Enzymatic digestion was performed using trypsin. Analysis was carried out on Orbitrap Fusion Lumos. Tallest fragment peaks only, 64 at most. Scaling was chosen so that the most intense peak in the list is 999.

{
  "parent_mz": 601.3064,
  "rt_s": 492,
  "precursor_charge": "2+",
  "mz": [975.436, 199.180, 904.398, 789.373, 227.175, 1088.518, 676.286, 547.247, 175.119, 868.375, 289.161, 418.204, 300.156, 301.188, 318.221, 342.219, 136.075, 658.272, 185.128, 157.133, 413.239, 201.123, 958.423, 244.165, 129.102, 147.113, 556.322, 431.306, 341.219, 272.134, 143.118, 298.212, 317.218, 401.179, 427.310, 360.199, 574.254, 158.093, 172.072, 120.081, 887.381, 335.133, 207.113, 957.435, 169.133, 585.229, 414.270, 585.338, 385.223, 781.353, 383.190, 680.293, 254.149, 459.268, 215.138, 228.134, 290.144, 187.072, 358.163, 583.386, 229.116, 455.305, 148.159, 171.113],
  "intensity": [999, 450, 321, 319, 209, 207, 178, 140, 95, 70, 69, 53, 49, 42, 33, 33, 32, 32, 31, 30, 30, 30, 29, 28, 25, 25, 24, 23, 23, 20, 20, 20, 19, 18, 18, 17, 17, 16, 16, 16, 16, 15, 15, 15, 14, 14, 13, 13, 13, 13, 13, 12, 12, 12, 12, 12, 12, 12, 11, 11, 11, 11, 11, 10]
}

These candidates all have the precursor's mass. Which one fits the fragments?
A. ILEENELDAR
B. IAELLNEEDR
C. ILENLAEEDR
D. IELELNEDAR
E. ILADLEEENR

Best fit: E

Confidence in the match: 0.99
Peak identities: 157.133 [internal-LA-CO], 158.093 [y1-NH3], 175.119 [y1], 185.128 [internal-LA], 187.072 [internal-AD], 199.180 [a2], 201.123 [internal-DL-CO], 227.175 [b2], 229.116 [internal-DL], 272.134 [y2-NH3], 289.161 [y2], 298.212 [b3], 300.156 [internal-LAD], 358.163 [internal-DLE], 401.179 [y3-NH3], 413.239 [b4], 418.204 [y3], 547.247 [y4], 658.272 [y5-H2O], 676.286 [y5], 789.373 [y6], 904.398 [y7], 975.436 [y8], 1088.518 [y9]